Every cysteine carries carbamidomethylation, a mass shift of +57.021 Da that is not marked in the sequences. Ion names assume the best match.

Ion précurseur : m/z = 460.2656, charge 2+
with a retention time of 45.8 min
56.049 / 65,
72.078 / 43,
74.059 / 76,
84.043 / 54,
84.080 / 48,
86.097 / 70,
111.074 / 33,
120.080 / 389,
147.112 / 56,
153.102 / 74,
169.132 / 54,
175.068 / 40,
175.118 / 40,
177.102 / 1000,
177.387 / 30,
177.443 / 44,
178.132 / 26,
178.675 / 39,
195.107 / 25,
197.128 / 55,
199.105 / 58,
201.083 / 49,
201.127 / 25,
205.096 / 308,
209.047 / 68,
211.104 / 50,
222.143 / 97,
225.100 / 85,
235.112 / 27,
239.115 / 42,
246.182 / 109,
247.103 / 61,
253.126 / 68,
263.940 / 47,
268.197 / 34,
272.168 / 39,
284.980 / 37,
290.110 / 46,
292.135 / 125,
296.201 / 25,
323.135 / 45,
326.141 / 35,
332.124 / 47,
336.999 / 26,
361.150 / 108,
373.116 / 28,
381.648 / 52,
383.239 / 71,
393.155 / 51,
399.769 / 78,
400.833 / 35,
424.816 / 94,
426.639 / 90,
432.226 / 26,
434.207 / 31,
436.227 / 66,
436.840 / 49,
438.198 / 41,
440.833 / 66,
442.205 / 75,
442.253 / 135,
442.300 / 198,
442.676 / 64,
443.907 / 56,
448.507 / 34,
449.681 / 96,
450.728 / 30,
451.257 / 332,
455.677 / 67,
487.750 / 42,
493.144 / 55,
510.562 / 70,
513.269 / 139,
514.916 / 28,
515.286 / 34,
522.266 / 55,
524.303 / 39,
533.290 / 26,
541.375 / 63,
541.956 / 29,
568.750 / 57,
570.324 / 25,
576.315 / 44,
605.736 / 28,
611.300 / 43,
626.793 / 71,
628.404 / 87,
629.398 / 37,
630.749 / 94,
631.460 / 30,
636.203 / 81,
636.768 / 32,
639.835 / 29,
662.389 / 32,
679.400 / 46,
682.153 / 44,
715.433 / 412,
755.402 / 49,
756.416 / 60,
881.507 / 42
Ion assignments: y1 +K (147.112), y2 +V (246.182), y4 +PV (442.300), y5 +V (541.375), y6 +S (628.404), y7 +S (715.433), b2 +GF (205.096), b3 +S (292.135), b4-H2O (361.150), b8-H2O (755.402), a2 (177.102), p-H2O(2+) (451.257), int. VP-CO (169.132), int. VP (197.128), Imm-V (72.078), Imm-K-NH3 (84.080), Imm-F (120.080)
Ranked matches: {"GFSSVPVVK": "99%"}
Calculated mass: 918.5175 Da
Mass error: -0.9 ppm
Explained intensity: 45%
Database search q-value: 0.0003
Source protein: CBS domain-containing protein (HFX_0056, I3R0N9)
Location: 33-41
Neutral mass: 918.517 Da
Order taken from the database: G1-F2, P6-V7

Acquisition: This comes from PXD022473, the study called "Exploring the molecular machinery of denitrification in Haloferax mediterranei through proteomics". The sample analysed here came from Haloferax mediterranei ATCC 33500. Experimental condition: strain: R-4 (ATCC 33500); material: membrane fraction (detergent micelles); genotype: wild type; treatment: anaerobic with 50 mM nitrate (denitrifying); time: 6 days anaerobic incubation; medium: 20% salt water with 0.5% yeast extract; extract: Triton X-100 solubilised membrane proteins; method: reversed-phase peptide LC, positive ESI QTOF, Auto MS/MS. The peptides come from proteins digested with trypsin. Fragmentation was carried out by CID.